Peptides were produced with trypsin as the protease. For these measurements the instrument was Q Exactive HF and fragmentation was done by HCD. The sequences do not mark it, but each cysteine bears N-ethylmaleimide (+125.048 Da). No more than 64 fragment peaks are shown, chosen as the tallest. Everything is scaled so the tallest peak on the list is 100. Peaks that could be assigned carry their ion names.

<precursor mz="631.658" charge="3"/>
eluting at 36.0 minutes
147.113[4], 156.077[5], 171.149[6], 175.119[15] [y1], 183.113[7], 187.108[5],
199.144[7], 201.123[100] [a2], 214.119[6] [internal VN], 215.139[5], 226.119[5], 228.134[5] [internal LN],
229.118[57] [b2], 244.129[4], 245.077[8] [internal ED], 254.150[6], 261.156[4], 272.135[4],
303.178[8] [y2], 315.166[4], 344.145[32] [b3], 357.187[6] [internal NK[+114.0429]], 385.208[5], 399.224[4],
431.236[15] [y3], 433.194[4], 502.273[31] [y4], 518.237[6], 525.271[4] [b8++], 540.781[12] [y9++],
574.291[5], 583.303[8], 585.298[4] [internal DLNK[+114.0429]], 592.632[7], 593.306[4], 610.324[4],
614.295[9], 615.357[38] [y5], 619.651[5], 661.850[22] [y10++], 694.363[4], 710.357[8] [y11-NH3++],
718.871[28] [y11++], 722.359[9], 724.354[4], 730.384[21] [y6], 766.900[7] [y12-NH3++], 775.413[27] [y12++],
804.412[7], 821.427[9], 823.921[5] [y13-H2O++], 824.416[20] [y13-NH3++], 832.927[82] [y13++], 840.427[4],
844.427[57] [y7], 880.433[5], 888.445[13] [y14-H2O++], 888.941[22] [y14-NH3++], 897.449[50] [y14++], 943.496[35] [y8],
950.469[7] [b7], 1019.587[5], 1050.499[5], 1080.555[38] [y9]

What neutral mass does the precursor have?
Neutral mass = 3 × (m/z − 1.00728) = 1891.952 Da.

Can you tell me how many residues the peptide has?
15 residues long.

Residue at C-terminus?
It is arginine (R).

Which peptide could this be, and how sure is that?
VEDLNK[+114.0429]HVNDLAQQR (prob. 0.99)

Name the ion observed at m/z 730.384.
m/z 730.384 corresponds to y6, i.e. the last 6 residues (DLAQQR), charge 1+.